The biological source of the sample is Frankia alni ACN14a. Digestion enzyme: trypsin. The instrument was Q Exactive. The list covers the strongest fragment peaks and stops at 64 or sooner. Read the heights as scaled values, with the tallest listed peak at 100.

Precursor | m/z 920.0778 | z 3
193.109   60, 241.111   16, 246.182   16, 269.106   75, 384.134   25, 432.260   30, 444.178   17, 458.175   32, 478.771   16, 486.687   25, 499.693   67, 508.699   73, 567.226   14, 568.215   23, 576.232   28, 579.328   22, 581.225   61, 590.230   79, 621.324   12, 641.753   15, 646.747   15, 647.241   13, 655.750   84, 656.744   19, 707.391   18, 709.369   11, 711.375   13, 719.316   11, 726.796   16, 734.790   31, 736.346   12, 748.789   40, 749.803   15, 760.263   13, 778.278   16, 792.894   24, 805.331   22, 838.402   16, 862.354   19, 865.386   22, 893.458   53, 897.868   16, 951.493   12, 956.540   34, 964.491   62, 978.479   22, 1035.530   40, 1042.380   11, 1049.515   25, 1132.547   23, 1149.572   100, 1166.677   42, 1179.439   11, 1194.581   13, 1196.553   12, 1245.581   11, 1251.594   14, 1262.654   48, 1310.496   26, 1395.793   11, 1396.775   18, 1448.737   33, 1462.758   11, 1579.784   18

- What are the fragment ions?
  241.111,a(2)
246.182,y(2)
269.106,b(2)
384.134,b(3)
432.260,y(3)
458.175,b(8)++
499.693,b(9)-H2O++
508.699,b(9)++
579.328,y(4)
581.225,b(10)-H2O++
590.230,b(10)++
646.747,b(11)-H2O++
647.241,b(11)-NH3++
655.750,b(11)++
707.391,y(5)
748.789,b(12)++
778.278,b(7)
805.331,b(13)++
862.354,b(14)++
893.458,y(7)
897.868,b(15)++
964.491,y(8)
1035.530,y(9)
1132.547,y(10)-NH3
1149.572,y(10)
1262.654,y(11)
1310.496,b(11)
1448.737,y(12)
1579.784,y(13)

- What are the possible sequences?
  * HMN[Deamidated]GYSSHTYMWINAAGEQFWVK | 98%

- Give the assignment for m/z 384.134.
  The ion at m/z 384.134 is b(3), corresponding to the first 3 residues (HMN), charge 1+.

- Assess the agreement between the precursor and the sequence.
  Calculated m/z 920.0774 implies an error of +0.4 ppm.

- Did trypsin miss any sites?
  The peptide contains none.